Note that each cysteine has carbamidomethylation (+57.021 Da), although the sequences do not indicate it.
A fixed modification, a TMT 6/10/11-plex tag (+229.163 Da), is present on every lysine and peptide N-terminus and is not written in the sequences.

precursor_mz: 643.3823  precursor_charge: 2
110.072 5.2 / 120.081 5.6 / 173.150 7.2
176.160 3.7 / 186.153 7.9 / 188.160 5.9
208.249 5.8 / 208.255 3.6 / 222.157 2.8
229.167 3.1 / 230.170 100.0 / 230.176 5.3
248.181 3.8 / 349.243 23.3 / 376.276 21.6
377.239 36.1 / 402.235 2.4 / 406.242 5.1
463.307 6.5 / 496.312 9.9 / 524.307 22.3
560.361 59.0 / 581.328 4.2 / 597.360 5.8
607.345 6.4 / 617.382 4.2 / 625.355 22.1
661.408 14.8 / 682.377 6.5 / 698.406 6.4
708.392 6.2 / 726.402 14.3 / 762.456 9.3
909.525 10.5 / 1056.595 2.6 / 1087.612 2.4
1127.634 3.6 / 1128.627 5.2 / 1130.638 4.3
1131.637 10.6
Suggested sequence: FFTTPSK [0.99]
Modifications: only the fixed ones
Calculated monoisotopic mass: 1284.7484 Da
Explained intensity: 78%
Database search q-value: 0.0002
Order not fixed by the main ion series: none
Labelled peaks:
m/z 120.08: immonium F
m/z 230.17: cleaved tag
m/z 349.24: a1
m/z 376.28: y1
m/z 377.24: b1
m/z 463.31: y2
m/z 496.31: a2
m/z 524.31: b2
m/z 560.36: y3
m/z 597.36: a3
m/z 607.35: b3-H2O
m/z 625.36: b3
m/z 661.41: y4
m/z 698.41: a4
m/z 708.39: b4-H2O
m/z 726.40: b4
m/z 762.46: y5
m/z 909.53: y6

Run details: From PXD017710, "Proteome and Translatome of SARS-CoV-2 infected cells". The sample analysed here came from Homo sapiens. Protein digestion was performed with trypsin. Note that the data were acquired on Q Exactive HF with HCD fragmentation.